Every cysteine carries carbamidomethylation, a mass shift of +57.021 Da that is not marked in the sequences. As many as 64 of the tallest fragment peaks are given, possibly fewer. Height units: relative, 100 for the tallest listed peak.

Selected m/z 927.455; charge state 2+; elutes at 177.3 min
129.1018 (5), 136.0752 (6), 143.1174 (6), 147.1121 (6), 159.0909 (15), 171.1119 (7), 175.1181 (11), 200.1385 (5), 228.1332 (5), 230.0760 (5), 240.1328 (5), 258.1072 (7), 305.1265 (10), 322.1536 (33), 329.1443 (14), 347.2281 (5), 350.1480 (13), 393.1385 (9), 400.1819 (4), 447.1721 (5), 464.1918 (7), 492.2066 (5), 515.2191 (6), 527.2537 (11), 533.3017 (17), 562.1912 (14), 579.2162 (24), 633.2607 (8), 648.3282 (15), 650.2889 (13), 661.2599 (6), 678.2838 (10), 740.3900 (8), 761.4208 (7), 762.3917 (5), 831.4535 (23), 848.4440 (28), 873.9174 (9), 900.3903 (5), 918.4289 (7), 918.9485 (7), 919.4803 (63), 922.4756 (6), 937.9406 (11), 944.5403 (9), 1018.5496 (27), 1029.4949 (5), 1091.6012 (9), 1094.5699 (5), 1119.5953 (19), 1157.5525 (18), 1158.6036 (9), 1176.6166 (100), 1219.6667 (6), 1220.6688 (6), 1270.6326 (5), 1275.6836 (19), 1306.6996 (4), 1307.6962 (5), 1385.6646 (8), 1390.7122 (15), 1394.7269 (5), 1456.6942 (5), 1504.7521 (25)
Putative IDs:
- WYNDVGTVASIDTSGIR (confidence 99%)
PTMs: none | Formula: C81H124N22O28 | Monoisotopic mass: 1852.8955 Da | Share of listed intensity explained: 67% | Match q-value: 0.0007 | Peptide ends: one end was not made by the enzyme | Stretches of unproven order: W1-Y2, S10-I11, T13-I16
Identified fragments:
136.0752  Imm-Y
143.1174  int VA-CO
159.0909  Imm-W
171.1119  int VA
175.1181  y1+
230.0760  int ND
322.1536  a2+
329.1443  int NDV
350.1480  b2+
393.1385  int YND
464.1918  b3+
492.2066  int YNDV
533.3017  y5+
562.1912  b4-NH3+
579.2162  b4+
648.3282  y6+
650.2889  a5+
661.2599  b5-NH3+
678.2838  b5+
848.4440  y8+
919.4803  y9+
1018.5496  y10+
1119.5953  y11+
1158.6036  y12-H2O+
1176.6166  y12+
1275.6836  y13+
1390.7122  y14+
1504.7521  y15+

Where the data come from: Experimental condition: organism: Synechococcus; treatment: cyanophage infection. Enzymatic digestion was performed using trypsin. Instrument = Q Exactive; fragmentation = HCD.